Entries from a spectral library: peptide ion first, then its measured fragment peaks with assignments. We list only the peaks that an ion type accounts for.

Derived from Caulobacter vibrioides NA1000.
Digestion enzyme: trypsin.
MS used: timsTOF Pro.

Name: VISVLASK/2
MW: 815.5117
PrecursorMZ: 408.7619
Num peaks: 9
234.1448 75 y2
282.1807 96 b3-H2O
300.1926 24 b3
305.1858 107 y3
400.2545 21 precursor-NH3^2
418.2643 509 y4
517.3318 139 y5
604.3645 999 y6
717.4497 146 y7
ID confidence: 0.99

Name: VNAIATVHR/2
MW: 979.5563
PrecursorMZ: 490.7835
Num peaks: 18
214.1150 44 b2
285.1533 99 b3
292.1664 22 y5^2
299.1693 62 NAI internal
312.1755 37 y2
394.2161 25 y3-NH3
411.2416 17 y3
482.2784 22 precursor-NH3^2
494.2809 24 y4-H2O
512.2934 275 y4
565.3186 53 y5-H2O
566.3048 52 y5-NH3
583.3303 999 y5
696.4156 303 y6
750.4326 41 y7-NH3
767.4508 400 y7
864.4619 25 y8-NH3
881.5006 257 y8
ID confidence: 0.99

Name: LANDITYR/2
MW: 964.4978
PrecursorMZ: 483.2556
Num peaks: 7
414.2023 81 b4
552.3141 256 y4
667.3416 408 y5
764.3475 295 y6-NH3
781.3815 999 y6
835.3898 128 y7-NH3
852.4191 580 y7
ID confidence: 0.99

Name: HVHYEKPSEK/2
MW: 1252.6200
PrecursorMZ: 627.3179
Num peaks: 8
460.2415 28 y4
537.2582 18 b4
554.2634 45 b9^2
588.3347 20 y5
794.3989 25 b6
999.4890 20 y8-H2O
1017.5001 199 y8
1253.6277 999 precursor
ID confidence: 0.99